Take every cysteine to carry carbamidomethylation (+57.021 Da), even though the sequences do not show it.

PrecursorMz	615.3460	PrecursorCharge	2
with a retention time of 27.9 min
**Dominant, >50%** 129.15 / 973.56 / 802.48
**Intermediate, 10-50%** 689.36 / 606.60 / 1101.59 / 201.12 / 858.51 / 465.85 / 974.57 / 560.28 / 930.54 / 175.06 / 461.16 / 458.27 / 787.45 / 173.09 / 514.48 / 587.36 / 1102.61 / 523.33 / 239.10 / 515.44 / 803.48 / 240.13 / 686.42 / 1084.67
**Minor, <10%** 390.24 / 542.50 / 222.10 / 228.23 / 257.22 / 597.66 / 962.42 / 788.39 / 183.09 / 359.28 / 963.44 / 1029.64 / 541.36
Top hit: EAVKLEVAGSAR (very strong)
Mods: none | Elemental formula: C52H92N16O18 | Error: -0.1 ppm | Bond coverage: 8 of 11 | Measured neutral mass: 1228.677 Da | Stretches of unproven order: E1-A2, G9-A11
Ion assignments:
y1	175.06
y4	390.24
y5	461.16
y6	560.28
y7	689.36
y8	802.48
y9	930.54
y9^2+	465.85
y10	1029.64
b2	201.12
b5	541.36
y2-H2O	228.23
b2-H2O	183.09
b5-H2O	523.33
a2	173.09
precursor-H2O^2+	606.60
y8 isotope	803.48

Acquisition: Sampled organism(s): Mycolicibacterium smegmatis. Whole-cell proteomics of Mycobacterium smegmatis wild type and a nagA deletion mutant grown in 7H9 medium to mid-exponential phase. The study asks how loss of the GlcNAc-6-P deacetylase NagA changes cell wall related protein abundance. Sample conditions: material: whole cells; medium: Middlebrook 7H9; time: mid-exponential phase (OD600 0.8); genotype: nagA deletion mutant. Protein digestion was performed with trypsin. These spectra were measured on Orbitrap Fusion. Fragment masses are of low resolution, good to about 0.5 m/z.